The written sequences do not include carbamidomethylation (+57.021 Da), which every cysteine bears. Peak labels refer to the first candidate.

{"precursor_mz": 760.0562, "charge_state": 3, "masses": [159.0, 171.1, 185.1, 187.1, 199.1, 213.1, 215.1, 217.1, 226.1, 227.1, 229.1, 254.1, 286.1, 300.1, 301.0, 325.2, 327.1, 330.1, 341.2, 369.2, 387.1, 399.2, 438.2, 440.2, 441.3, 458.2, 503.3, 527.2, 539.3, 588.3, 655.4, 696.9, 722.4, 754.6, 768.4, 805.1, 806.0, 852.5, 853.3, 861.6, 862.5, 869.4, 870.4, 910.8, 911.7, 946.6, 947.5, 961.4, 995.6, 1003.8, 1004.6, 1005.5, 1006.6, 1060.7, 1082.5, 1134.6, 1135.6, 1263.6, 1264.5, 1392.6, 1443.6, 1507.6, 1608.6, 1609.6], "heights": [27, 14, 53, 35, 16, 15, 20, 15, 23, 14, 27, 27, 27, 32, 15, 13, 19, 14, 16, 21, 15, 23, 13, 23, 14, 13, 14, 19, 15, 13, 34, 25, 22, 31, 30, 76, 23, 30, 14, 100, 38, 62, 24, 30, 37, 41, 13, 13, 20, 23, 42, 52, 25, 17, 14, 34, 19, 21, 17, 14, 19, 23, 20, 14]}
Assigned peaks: 159.0 = b2 | 185.1 = y1 | 254.1 = b3-18 | 300.1 = y2 | 369.2 = b4-18 | 387.1 = b4 | 399.2 = y3 | 440.2 = b5-18 | 458.2 = b5 | 503.3 = y8^2 or y12^3 | 527.2 = y4 | 539.3 = b6-18 | 655.4 = y5 | 754.6 = y12^2 | 768.4 = y6 | 805.1 = y13^2 | 852.5 = y14-18^2 or y7-17 | 861.6 = y14^2 | 869.4 = y7 | 870.4 = y7 M+1 | 910.8 = y15^2 | 946.6 = y16^2 | 1003.8 = y17^2 | 1005.5 = y8 | 1006.6 = y8 M+1 | 1060.7 = y18^2 | 1134.6 = y9 | 1135.6 = y9 M+1 | 1263.6 = y10 | 1264.5 = y10 M+1 | 1392.6 = y11 | 1507.6 = y12 | 1608.6 = y13 | 1609.6 = y13 M+1
Proposed peptide: GTLDAVLTDEEEK[+8.0142]TLQQVDR[+10.0083]
Match confidence: 0.99
Bonds covered: 18 of 19
Taxon: Homo sapiens
Precursor neutral mass: 2277.147 Da
Residues whose order the peaks leave open: G1-T2

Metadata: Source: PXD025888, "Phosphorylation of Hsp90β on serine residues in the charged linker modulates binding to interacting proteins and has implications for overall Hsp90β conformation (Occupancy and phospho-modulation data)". The sample material stems from Homo sapiens. The mass spectrometer was Orbitrap Fusion. Fragment masses are of low resolution, good to about 0.5 m/z.